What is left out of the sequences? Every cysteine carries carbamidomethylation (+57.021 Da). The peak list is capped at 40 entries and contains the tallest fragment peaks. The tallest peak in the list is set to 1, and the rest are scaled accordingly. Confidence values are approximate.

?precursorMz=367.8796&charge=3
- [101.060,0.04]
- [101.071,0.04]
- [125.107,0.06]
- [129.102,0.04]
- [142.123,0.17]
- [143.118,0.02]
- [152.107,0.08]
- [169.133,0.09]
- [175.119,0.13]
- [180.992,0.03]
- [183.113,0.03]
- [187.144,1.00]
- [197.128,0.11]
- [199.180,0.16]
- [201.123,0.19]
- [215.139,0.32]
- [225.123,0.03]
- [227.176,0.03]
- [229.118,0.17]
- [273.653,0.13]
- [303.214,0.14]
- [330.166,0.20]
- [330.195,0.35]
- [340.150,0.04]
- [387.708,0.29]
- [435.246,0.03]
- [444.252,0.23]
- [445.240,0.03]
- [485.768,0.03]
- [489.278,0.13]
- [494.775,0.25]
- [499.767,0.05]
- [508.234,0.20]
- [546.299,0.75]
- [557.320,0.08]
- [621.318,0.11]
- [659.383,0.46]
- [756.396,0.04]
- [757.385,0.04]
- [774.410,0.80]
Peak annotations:
* 187.144 = a2
* 774.410 = y7
* 546.299 = y5
* 659.383 = y6
* 330.195 = y6++
* 215.139 = b2
* 387.708 = y7++
* 494.775 = y9++
* 444.252 = y8++
* 330.166 = internal TLD
* 201.123 = internal LD-CO
* 229.118 = internal LD
* 303.214 = y2
* 273.653 = y5++
* 175.119 = y1
* 489.278 = y4
* 197.128 = b2-H2O
* 757.385 = y7-NH3
* 756.396 = y7-H2O
* 435.246 = y8-H2O++
* 485.768 = y9-H2O++
Peptide candidates:
1. LTLDLGGEKR 99%
Modifications: none
Error: -1.8 ppm
Bond coverage: 8 of 9
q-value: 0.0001
Observed mass: 1100.617 Da
Stretches of unproven order: G7-E8

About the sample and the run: Digestion enzyme: trypsin. Run on Orbitrap Exploris 480, fragmented with HCD.